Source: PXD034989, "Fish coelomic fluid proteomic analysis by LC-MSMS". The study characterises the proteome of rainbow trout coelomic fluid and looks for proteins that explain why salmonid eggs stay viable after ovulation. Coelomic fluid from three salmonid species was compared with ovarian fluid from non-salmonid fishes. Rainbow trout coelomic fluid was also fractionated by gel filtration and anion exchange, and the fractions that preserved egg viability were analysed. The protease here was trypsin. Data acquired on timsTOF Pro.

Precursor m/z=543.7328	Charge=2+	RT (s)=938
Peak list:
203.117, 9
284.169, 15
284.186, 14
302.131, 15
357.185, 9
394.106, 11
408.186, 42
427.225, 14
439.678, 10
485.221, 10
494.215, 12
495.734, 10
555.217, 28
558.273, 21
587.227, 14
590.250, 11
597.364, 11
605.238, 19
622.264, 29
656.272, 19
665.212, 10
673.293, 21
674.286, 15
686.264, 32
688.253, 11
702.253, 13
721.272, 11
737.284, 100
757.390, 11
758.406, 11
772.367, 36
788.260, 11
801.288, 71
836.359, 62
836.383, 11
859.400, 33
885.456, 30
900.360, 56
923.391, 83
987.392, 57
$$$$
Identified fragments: y3 +NM(ox)K (408.19) | y4 +M(ox) (555.22) | y5 +M (686.26) | y6 +D (801.29) | y7 +V (900.36) | y8 +S (987.39) | y5-CH4SO (622.26) | y7-CH4SO (836.36) | y8-CH4SO (923.39) | SVD internal (302.13) | DMM(ox) internal (394.11)
Putative IDs:
  VSVDMM(ox)NM(ox)K 0.90
  VSVDM(ox)MNM(ox)K 0.05
Localization is not certain.
PTMs: oxidation on M6 and oxidation on M8; Elemental formula: C42H75N11O16S3; Monoisotopic mass: 1085.4555 Da; Precursor mass error: -4.1 ppm; Intensity explained: 48%; Bond coverage: 6 of 8; Neutral mass: 1085.451 Da